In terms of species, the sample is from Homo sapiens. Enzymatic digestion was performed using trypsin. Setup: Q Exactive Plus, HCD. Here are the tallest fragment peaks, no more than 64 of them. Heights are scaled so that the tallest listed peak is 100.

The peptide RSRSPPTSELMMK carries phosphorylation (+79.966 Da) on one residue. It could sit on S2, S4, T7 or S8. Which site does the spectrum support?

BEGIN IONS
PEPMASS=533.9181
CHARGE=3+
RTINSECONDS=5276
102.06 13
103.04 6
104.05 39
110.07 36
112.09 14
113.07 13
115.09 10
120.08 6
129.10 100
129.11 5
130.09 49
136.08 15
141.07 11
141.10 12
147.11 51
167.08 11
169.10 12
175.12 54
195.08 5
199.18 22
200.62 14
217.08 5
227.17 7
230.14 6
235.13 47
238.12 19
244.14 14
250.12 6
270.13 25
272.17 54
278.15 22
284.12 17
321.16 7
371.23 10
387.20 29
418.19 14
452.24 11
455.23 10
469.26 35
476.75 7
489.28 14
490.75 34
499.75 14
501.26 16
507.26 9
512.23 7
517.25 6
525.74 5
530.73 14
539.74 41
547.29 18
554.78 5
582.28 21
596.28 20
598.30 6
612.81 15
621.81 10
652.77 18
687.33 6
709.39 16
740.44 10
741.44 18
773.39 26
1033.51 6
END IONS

On the basis of b3 2+ at 200.62 and b2 at 244.14, the site that fits is S4, not S2. S4 accounts for b4 2+ at 284.12, y9 2+ at 517.25 and y9 at 1033.51, which T7 cannot do. Supporting ion data: b4 2+ at 284.12, y9 2+ at 517.25 and y9 at 1033.51. Fit: S4, not S8. Assigned site S4: RSRS[+79.9663]PPTSELMMK.

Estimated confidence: high
Interpreted peaks: immonium E (102.06), immonium M (104.05), immonium R-NH3 (112.09), y1-H2O (129.10), a1 (129.11), y1-NH3 (130.09), y1 (147.11), b3 2+ (200.62), b4-H3PO4 2+ (235.13), b2 (244.14), y2 (278.15), b4 2+ (284.12), b4-H3PO4 (469.26), b9-H3PO4 2+ (490.75), parent-H3PO4 3+ (501.26), int. PPTSE (512.23), y9 2+ (517.25), b9-H2O 2+ (530.73), b9 2+ (539.74), b10-H3PO4 2+ (547.29), b10 2+ (596.28), b11-H3PO4 2+ (612.81), y9 (1033.51)